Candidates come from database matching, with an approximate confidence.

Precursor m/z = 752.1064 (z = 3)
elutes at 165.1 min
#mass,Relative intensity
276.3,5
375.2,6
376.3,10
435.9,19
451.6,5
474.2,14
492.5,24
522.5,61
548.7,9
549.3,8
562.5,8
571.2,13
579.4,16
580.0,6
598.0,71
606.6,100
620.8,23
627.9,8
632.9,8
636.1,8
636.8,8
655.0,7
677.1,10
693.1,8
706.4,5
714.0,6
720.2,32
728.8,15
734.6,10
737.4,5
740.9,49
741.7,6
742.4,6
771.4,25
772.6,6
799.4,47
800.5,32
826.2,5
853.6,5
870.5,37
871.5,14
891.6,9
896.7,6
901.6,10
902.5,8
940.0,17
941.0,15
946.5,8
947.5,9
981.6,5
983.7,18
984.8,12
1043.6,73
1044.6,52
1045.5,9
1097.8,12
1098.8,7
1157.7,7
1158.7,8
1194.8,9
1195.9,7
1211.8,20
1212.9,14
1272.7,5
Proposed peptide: (+229.16)-LLSVEVLNNPFPDIVVTR
ID confidence: confident, 99%
Runners-up: none close
Molecular formula: C101[13C]4H173N24[15N]O29 | Precursor mass error: +1.7 ppm | Cleavages seen: 9 of 17 | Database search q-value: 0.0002 | Protein match: Peptidyl-prolyl cis-trans isomerase CYP57 (PAPYR_8161, A0ABQ8UCT5) | Protein positions: 327-344 | Order not fixed by the main ion series: L1-E5, P12-I14, V16-R18
Matched peaks: 375.2 [y3] | 435.9 [b6^2] | 474.2 [y4] | 492.5 [b7^2] | 522.5 [y9^2] | 549.3 [b8^2] | 579.4 [y10^2] | 606.6 [b9^2] | 636.8 [y11^2] | 655.0 [b10^2] | 693.1 [y12^2] | 728.8 [b11^2] | 742.4 [y13^2] | 771.4 [b5] | 772.6 [b5 isotope] | 799.4 [y7] | 870.5 [b6] | 871.5 [b6 isotope] | 946.5 [y8] | 947.5 [y17-18^2] | 983.7 [b7] | 984.8 [b7 isotope] | 1043.6 [y9] | 1044.6 [y9 isotope] | 1097.8 [b8] | 1098.8 [b8 isotope] | 1157.7 [y10]

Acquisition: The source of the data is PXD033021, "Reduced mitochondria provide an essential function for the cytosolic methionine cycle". The specimen is from Paratrimastix pyriformis. Conditions of this sample: material: cells; tmt channels: differential centrifugation subcellular fractions (LOPIT). Protein cleavage by trypsin. MS/MS on Orbitrap Fusion, fragmentation by CID. MS2 resolution: low (0.5 m/z tolerance).